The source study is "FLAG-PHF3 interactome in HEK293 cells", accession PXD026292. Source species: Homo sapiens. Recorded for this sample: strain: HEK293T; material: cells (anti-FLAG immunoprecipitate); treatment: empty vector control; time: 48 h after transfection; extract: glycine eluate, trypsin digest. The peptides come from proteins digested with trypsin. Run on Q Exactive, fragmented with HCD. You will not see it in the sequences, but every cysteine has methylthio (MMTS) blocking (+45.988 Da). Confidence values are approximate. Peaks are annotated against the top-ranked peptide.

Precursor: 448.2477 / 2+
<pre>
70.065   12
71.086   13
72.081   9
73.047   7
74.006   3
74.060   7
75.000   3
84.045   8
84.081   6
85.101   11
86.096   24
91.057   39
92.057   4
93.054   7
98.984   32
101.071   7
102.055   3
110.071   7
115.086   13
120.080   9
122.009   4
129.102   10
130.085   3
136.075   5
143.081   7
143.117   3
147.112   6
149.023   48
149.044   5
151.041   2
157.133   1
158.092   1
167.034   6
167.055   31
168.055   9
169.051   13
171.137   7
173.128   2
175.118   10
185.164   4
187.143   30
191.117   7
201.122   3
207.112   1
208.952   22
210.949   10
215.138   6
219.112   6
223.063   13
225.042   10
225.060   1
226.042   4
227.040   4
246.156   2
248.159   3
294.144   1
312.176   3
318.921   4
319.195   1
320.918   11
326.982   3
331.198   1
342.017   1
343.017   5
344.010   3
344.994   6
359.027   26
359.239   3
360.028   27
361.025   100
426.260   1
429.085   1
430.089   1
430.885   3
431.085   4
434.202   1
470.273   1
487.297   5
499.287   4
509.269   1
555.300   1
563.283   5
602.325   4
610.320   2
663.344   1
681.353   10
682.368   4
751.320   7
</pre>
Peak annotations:
147.112: y1
248.159: y2
319.195: y3
509.269: y4
610.320: y5
681.353: y6
215.138: b2
129.102: y1-H2O
130.085: y1-NH3
663.344: y6-H2O
74.060: a1
187.143: a2
84.081: imm. K-NH3
86.096: imm. L/I
Best hit: TLATW(+3.99)ATK 40% or other 60%
Precursor neutral mass: 894.481 Da